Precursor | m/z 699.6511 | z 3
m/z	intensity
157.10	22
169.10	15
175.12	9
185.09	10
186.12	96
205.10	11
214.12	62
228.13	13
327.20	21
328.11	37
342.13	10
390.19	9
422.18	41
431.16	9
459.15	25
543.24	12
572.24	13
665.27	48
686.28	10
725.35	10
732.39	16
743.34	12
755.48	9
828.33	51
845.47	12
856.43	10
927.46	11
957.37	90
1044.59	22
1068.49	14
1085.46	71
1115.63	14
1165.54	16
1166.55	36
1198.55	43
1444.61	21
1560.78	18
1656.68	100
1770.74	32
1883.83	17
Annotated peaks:
175.12 y1
422.18 y3
665.27 y6
828.33 y7
957.37 y8
1085.46 y9
543.24 y9²⁺
1198.55 y10
1444.61 y12
1770.74 y15
1883.83 y16
214.12 b2
327.20 b3
186.12 a2
228.13 internal-IN
328.11 internal-PDD
459.15 internal-PDDM
572.24 internal-PDDMI
Best hit: NVINPDDMIKEYGADSC[Carbamidomethyl]R 99%
Mods: carbamidomethylation on C17
Elemental formula: C86H137N25O32S2
Calculated mass: 2095.9303 Da
Precursor error: +0.6 ppm
Matched intensity: 64%
Bonds covered: 10 of 17
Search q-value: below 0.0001
Source protein: Leucine--tRNA ligase (leuS, A0AAE6M7K1)
Order not fixed by the main ion series: N1-V2, N4-D6, D7-M8, G13-D15, S16-C17

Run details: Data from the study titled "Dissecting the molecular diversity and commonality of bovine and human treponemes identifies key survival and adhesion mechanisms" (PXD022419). The sample: organism: Treponema phagedenis; material: cell pellet. Peptides were produced with trypsin as the protease. Data acquired on Q Exactive.